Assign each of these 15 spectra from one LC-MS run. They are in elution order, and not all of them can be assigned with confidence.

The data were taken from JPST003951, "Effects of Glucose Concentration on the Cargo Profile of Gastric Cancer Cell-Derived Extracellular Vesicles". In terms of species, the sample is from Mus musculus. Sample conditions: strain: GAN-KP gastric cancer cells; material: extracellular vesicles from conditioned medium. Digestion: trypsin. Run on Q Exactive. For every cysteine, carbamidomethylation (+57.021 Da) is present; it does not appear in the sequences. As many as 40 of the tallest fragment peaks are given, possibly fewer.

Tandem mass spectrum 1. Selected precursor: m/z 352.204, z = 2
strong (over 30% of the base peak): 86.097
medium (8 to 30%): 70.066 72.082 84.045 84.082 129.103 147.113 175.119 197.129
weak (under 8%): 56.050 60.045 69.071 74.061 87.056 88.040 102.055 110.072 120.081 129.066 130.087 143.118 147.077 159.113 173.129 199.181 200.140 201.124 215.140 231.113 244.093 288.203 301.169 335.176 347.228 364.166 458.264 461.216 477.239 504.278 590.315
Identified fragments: nothing assigned
First choice: no reliable match

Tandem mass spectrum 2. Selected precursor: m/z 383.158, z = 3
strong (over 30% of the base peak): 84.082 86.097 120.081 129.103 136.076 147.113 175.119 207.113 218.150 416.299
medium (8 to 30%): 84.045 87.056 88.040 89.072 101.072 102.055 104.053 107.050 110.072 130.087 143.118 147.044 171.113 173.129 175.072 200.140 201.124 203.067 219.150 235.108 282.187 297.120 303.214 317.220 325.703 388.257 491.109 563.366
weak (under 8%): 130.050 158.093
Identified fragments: nothing assigned
First choice: none found

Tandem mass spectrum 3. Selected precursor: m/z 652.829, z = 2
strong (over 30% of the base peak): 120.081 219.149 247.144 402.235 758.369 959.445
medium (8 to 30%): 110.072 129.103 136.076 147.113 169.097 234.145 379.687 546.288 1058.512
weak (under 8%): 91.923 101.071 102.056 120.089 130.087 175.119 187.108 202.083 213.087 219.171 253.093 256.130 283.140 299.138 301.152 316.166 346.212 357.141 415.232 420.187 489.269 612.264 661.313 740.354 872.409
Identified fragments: nothing assigned
First choice: no peptide assigned

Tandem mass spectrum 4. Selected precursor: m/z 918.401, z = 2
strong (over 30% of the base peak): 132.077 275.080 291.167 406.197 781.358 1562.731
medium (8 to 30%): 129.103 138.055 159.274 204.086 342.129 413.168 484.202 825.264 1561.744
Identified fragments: y4 (406.197), y1-H2O (129.103)
First choice: SPQESTGDPGNSSSVSDGK (about even)

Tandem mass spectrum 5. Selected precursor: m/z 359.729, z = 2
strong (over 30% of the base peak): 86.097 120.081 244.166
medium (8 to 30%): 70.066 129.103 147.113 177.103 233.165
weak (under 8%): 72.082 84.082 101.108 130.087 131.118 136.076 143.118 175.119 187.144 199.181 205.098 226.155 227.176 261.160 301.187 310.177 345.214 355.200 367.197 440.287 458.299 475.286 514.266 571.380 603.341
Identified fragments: nothing assigned
First choice: no peptide assigned

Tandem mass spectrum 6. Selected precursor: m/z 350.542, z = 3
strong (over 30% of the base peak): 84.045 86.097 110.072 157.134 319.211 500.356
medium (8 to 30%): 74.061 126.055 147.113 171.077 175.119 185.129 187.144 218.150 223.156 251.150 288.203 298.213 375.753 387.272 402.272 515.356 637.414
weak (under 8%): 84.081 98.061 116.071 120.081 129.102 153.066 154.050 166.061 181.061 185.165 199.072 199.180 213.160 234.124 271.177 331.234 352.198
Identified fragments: nothing assigned
First choice: unidentified

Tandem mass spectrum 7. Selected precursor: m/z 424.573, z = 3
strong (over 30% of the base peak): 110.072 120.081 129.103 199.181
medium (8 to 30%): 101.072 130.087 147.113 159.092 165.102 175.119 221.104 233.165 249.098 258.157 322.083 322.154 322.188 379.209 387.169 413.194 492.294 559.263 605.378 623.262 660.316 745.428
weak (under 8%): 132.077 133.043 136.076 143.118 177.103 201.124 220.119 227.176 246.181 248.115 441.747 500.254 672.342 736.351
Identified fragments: nothing assigned
First choice: unknown

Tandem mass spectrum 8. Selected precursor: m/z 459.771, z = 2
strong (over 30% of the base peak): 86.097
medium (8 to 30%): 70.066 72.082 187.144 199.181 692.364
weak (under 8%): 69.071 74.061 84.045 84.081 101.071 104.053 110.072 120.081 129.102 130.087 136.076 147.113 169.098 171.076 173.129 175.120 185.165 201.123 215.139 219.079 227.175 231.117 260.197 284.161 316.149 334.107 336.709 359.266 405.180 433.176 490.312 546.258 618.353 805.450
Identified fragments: y1 (147.113), y2 (260.197), b2 (219.079), b3 (334.107), b5 (546.258), y1-H2O (129.102), y1-NH3 (130.087), int(II-CO) (199.181), int(II) (227.175), int(SDI) (316.149), immonium V (72.082), immonium K-NH3 (84.081), immonium L/I (86.097), immonium M (104.053)
First choice: MSDIVIIK (about even)

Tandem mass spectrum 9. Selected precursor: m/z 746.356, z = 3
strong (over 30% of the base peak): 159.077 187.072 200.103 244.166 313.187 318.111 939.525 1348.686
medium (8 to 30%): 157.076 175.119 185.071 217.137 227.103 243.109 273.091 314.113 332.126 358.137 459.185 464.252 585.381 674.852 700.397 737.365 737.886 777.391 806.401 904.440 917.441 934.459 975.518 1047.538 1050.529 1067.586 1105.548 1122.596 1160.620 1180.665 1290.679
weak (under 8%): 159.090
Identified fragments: nothing assigned
First choice: unassigned

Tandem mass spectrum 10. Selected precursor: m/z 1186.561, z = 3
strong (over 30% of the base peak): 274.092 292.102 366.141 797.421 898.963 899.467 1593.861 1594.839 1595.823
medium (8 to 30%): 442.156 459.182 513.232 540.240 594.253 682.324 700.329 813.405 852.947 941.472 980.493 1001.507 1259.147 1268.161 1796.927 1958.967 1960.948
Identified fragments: nothing assigned
First choice: no confident match

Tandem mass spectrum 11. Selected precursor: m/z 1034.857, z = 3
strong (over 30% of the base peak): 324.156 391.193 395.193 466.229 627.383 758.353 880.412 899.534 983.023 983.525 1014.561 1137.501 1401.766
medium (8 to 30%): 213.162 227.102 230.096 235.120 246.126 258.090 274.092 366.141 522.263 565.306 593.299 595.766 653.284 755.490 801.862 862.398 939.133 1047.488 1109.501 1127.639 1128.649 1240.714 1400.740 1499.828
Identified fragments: nothing assigned
First choice: no peptide assigned

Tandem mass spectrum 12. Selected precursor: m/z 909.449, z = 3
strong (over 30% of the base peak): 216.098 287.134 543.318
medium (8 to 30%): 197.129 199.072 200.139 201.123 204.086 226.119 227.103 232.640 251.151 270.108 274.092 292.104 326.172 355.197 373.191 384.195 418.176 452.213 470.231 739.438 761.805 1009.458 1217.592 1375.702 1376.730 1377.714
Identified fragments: nothing assigned
First choice: no peptide assigned

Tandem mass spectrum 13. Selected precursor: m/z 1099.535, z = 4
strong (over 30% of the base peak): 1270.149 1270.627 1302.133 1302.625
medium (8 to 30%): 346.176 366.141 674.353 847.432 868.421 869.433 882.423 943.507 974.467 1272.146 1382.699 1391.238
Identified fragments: nothing assigned
First choice: not identified

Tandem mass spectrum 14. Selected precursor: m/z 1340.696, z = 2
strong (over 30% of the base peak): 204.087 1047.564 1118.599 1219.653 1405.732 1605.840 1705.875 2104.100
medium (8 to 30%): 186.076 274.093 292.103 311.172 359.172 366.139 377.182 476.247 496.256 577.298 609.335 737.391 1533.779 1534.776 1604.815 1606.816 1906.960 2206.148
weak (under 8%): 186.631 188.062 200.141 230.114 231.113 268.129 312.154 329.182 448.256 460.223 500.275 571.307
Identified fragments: nothing assigned
First choice: not identified

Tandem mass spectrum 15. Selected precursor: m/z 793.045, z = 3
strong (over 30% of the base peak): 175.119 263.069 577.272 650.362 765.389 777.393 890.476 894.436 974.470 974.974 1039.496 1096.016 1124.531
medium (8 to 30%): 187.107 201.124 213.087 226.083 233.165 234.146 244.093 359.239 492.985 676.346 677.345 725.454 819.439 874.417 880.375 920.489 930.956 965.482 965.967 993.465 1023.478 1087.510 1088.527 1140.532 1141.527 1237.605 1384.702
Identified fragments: nothing assigned
First choice: no peptide assigned